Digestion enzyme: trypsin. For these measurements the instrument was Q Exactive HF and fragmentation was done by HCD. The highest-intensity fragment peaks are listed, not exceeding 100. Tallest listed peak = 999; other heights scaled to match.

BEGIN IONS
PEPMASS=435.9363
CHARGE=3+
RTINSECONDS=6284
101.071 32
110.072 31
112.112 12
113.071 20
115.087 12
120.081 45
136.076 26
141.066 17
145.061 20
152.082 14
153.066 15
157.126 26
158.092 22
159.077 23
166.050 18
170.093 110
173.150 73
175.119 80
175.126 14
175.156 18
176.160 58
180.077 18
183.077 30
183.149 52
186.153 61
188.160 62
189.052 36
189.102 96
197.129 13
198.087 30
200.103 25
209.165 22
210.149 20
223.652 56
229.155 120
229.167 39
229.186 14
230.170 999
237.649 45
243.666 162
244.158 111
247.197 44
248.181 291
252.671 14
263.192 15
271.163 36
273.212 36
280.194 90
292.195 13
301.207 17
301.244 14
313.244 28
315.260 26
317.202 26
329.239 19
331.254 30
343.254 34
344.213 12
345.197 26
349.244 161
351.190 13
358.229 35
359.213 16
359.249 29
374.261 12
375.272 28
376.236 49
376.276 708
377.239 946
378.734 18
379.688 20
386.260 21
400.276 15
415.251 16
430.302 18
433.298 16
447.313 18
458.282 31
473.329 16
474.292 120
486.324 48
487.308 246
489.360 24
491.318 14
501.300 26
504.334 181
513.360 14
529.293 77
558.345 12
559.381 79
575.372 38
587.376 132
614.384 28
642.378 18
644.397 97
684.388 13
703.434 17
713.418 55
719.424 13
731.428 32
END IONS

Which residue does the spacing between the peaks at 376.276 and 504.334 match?
With a residue mass of 128.059, glutamine (Q) matches the gap of 128.058.

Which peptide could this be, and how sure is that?
[+229.1629]-FPIGSAQK[+229.1629]
ID confidence: high
Not ruled out: none close

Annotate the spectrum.
y1 = 376.276; y2 = 504.334; y2^2+ = 252.671; y3 = 575.372; y5 = 719.424; b1 = 377.239; b2 = 474.292; b3 = 587.376; b4 = 644.397; b5 = 731.428; y1-17 = 359.249; y2-18 = 486.324; y2-17 = 487.308; y2-17^2+ = 244.158; y3-17 = 558.345; b5-18 = 713.418; a1 = 349.244; a3 = 559.381; a5 = 703.434; internal SA-18 = 141.066; internal GS = 145.061; internal SA = 159.077; internal AQ = 200.103; imm. Q = 101.071; imm. F = 120.081; whole tag = 230.170

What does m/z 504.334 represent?
m/z 504.334 represents y2, namely the last 2 residues (QK), charge 1+.

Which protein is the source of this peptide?
Amine oxidase domain-containing protein (EHUX00137_LOCUS8369, A0A7S3RUK1), residues 196 to 203; number of other genes with the same peptide: 5.

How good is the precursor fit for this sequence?
Error +1.0 ppm vs. calculated m/z 435.9359.